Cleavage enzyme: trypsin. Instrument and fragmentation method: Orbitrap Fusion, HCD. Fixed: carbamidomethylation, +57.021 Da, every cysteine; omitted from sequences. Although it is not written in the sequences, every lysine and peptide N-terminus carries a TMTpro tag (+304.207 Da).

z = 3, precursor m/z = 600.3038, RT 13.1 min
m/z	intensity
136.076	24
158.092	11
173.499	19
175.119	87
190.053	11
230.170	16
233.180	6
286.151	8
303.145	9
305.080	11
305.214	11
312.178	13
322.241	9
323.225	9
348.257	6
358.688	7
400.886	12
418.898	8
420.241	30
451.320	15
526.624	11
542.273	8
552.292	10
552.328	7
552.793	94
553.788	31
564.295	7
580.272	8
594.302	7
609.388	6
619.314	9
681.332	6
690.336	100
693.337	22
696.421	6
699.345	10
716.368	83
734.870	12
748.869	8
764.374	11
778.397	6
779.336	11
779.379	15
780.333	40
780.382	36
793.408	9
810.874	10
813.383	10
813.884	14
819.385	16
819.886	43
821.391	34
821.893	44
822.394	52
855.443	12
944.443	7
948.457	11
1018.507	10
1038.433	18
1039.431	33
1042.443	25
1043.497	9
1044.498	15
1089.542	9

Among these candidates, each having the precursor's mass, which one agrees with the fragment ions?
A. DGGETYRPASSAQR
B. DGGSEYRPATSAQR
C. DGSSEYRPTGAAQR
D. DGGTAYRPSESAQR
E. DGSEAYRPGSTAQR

Choice E (DGSEAYRPGSTAQR).

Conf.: confident, 99%
Peak identities: y1 +R = 175.119; y6 = 619.314; y7 +P = 716.368; y7++ = 358.688; y10++ +AYR = 553.788; y13++ +GSE = 690.336; b1 +D = 420.241; b3 +GS = 564.295; b4 +E = 693.337; b5 +A = 764.374; b7++ +YR = 542.273; b12++ = 748.869; y1-NH3 = 158.092; y2-NH3 = 286.151; y7-NH3 = 699.345; y8-NH3 = 855.443; y9-NH3 = 1018.507; y10-NH3 = 1089.542; y13-H2O++ = 681.332; p-H2O+++ = 594.302; Y immonium = 136.076; cleaved tag = 305.214